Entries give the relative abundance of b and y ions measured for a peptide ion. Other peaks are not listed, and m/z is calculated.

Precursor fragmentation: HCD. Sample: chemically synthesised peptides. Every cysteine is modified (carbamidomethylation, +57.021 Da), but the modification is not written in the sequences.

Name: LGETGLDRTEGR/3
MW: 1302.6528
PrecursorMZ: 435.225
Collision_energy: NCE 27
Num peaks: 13
171.113 8 b2
175.119 3 y1
232.140 3 y2
300.155 2 b3
309.670 3 y5++
367.183 1 y6++
401.203 2 b4
423.725 1 y7++
452.236 12 y8++
462.231 1 y4
502.760 25 y9++
567.281 28 y10++
595.792 100 y11++

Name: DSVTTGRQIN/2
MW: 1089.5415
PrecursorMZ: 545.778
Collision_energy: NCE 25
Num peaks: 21
133.061 29 y1
203.066 14 b2
246.145 6 y2
302.135 14 b3
344.690 3 y6++
374.203 1 y3
395.214 13 y7++
403.182 20 b4
423.209 10 b8++
444.749 12 y8++
479.751 5 b9++
488.265 1 y9++
504.230 2 b5
530.305 3 y4
587.326 44 y5
688.374 53 y6
717.353 5 b7
789.421 100 y7
845.411 19 b8
888.490 8 y8
958.495 29 b9

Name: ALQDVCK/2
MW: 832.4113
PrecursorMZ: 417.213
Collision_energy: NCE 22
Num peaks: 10
147.113 12 y1
185.128 42 b2
307.143 8 y2
313.187 3 b3
325.152 24 y5++
381.694 18 y6++
406.212 3 y3
521.239 31 y4
649.297 100 y5
762.381 3 y6

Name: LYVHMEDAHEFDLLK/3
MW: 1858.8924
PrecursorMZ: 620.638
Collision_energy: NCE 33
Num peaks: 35
147.113 81 y1
187.144 4 y3++
260.197 40 y2
277.155 84 b2
373.281 27 y3
376.223 5 b3
451.243 25 y7++
486.761 45 y8++
488.308 6 y4
513.282 12 b4
544.275 5 y9++
548.748 18 b9++
608.796 7 y10++
613.269 47 b10++
635.376 22 y5
644.323 7 b5
674.316 47 y11++
686.803 5 b11++
742.846 96 y12++
744.317 100 b12++
764.419 40 y6
773.365 6 b6
792.380 39 y13++
800.859 13 b13++
857.401 2 b14++
873.911 11 y14++
888.392 21 b7
901.478 13 y7
959.429 17 b8
972.515 6 y8
1087.542 9 y9
1096.488 4 b9
1216.584 15 y10
1347.625 21 y11
1487.626 2 b12